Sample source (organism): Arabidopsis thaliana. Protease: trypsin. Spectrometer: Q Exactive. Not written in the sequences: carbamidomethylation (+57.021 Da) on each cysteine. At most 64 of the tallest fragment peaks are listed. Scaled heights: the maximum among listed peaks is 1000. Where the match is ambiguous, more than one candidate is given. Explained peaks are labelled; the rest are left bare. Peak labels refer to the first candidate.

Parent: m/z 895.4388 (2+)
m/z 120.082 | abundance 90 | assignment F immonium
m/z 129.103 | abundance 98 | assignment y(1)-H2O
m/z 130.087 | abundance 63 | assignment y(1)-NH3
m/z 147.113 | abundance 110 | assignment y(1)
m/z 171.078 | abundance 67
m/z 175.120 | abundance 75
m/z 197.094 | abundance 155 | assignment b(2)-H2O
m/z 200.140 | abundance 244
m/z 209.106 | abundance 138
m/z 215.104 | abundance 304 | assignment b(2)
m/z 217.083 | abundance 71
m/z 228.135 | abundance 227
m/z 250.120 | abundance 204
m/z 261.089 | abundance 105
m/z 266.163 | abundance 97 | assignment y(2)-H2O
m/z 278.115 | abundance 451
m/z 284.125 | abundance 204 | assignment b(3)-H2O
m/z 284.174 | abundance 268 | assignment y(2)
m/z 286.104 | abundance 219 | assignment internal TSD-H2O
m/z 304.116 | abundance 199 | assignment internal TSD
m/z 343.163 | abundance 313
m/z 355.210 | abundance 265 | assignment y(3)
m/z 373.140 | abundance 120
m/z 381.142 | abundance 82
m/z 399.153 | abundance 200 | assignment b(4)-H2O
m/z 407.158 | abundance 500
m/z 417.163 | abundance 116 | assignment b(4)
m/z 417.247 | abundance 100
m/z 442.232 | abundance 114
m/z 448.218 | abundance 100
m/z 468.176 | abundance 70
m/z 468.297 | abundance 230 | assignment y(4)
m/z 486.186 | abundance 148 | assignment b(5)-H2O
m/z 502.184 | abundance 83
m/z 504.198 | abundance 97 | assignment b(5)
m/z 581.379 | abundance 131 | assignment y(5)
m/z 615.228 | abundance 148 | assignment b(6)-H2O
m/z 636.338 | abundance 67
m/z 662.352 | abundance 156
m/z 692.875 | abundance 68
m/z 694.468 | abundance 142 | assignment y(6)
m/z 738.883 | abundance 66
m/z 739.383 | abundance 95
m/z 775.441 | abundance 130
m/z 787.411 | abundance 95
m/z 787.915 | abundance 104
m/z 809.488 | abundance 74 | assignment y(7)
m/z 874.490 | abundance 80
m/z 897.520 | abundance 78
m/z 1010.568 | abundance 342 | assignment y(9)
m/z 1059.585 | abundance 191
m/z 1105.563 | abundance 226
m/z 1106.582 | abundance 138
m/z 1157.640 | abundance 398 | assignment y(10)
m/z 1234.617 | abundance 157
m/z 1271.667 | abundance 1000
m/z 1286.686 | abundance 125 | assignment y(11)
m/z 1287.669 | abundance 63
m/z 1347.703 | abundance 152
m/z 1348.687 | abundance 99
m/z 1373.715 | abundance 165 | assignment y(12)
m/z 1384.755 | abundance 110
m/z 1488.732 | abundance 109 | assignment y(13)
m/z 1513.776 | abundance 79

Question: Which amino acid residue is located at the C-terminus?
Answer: Lysine (K).

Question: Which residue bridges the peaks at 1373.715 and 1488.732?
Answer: Observed difference: 115.017. Matching residue: aspartate (D). Residue mass: 115.027.

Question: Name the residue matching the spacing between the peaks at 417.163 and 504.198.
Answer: A residue mass of 87.032, that of serine (S), matches the observed gap of 87.035.

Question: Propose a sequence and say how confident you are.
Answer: [+42.0106]-ATSDSEFNSDLLLAHK
ID confidence: firm
Alternative assignments: nothing close

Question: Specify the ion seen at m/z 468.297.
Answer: The peak at m/z 468.297 is y(4): the last 4 residues (LAHK), charge 1+.

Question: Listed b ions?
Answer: b2, b4 and b5.

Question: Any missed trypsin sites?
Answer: It has none.